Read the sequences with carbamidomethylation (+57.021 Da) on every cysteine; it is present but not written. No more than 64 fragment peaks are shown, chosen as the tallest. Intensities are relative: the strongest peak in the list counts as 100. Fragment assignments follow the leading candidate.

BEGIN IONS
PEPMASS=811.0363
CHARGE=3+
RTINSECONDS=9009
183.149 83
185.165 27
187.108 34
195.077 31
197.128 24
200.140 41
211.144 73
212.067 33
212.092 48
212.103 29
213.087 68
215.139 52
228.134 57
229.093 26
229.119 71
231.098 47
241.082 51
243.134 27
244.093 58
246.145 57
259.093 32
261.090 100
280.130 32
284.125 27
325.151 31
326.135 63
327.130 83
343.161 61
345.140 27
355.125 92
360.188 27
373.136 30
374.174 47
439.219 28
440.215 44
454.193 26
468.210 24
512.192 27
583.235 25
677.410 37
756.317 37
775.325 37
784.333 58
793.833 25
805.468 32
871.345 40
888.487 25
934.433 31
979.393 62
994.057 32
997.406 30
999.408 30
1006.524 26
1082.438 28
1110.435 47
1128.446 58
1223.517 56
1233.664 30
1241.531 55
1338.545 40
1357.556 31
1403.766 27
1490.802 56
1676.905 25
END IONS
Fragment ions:
246.145	y2
360.188	y3
259.093	b2
373.136	b3
997.406	b8
1128.446	b9
1241.531	b10
228.134	y2-H2O
229.119	y2-NH3
343.161	y3-NH3
241.082	b2-H2O
355.125	b3-H2O
468.210	b4-H2O
583.235	b5-H2O
979.393	b8-H2O
1110.435	b9-H2O
1223.517	b10-H2O
1338.545	b11-H2O
784.333	b13-H2O++
231.098	a2
345.140	a3
374.174	internal LME
512.192	internal DMHQ
Potential peptides: {"EENLDMHQMLDQTLMELNNL": "probable"}
Mods: none
Molecular formula: C100H163N27O37S3
Calculated mass: 2430.0865 Da
Error: +0.2 ppm
Share of listed intensity explained: 40%
Cleavages seen: 7 of 19
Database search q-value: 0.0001
Protein: Tropomyosin 1 (tpm1, A0A8P4GKT1)
Measured neutral mass: 2430.087 Da

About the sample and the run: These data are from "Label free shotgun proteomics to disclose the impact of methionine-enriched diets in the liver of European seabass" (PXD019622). The sample originates from Dicentrarchus labrax. The sample: material: liver; time: 85 days of feeding. Cleavage enzyme: trypsin. Recorded on Q Exactive.